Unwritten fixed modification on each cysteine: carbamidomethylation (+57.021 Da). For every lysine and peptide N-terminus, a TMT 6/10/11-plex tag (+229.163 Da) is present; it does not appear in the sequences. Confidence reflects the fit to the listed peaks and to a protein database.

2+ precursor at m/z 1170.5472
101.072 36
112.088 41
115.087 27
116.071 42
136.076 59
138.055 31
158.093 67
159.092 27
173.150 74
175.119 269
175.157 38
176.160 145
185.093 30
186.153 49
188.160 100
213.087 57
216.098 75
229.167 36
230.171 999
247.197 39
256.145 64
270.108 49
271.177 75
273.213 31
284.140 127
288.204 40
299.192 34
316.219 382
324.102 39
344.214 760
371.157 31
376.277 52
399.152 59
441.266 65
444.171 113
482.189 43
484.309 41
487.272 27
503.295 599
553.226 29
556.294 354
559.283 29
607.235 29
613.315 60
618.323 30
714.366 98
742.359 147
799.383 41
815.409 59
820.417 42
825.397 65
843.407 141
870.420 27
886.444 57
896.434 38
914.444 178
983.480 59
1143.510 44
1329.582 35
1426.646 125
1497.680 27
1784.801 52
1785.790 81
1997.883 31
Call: NPDGETAPWCYTTDSQLR
Confidence: confident
Not ruled out: -
Modifications: only the fixed ones; Elemental formula: C97[13C]4H151N26[15N]O35S; Explained intensity: 85%; Backbone bonds with an ion: 15 of 17; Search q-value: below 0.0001; Taxon: Mus musculus; Measured neutral mass: 2339.080 Da
Annotation:
175.119  y1
288.204  y2
503.295  y4
618.323  y5
820.417  y7
983.480  y8
1143.510  y9
1329.582  y10
1426.646  y11
1497.680  y12
1784.801  y15
344.214  b1
441.266  b2
556.294  b3
613.315  b4
742.359  b5
843.407  b6
914.444  b7
158.093  y1-NH3
271.177  y2-NH3
825.397  b6-H2O
896.434  b7-H2O
316.219  a1
714.366  a5
815.409  a6
886.444  a7
185.093  internal PD-CO
213.087  internal PD
216.098  internal SQ
256.145  internal PW-CO
270.108  internal PDG
284.140  internal PW
324.102  internal CY
399.152  internal PDGE
444.171  internal PWC
607.235  internal PWCY
101.072  imm(Q)
112.088  imm(R-NH3)
136.076  imm(Y)
159.092  imm(W)
230.171  cleaved tag
1785.790  y15 M+1

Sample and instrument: Organism: Mus musculus. Experimental condition: material: skeletal muscle. The protein sample was treated with trypsin for digestion. Acquisition was done on Q Exactive HF.